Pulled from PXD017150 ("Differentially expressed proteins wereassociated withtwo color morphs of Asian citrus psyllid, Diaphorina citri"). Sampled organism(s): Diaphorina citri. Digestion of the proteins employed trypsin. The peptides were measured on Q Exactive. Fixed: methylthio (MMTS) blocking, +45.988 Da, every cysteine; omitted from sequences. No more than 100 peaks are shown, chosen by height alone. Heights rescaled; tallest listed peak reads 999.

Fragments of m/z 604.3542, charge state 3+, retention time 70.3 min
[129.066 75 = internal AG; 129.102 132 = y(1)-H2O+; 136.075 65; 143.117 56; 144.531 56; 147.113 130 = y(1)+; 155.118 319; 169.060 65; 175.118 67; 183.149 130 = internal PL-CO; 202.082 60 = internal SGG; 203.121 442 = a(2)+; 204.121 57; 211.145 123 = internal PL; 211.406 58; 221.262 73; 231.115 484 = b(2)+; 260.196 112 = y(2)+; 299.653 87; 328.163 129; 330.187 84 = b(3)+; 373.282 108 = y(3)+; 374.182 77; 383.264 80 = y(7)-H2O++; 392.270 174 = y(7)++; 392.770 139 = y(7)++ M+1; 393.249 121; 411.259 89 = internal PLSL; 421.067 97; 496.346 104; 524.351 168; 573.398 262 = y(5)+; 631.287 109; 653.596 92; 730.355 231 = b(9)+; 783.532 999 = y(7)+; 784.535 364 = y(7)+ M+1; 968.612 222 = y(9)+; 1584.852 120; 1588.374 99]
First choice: VMVAGASGGIGQPLSLLLK - 0.99
Mods: none
Calculated monoisotopic mass: 1810.0386 Da
Precursor mass error: +1.2 ppm
Matched intensity: 69%
Backbone bonds with an ion: 9 of 18
Order not shown by the fragments: V1-M2, A4-G9, G11-Q12, P13-L14, S15-L16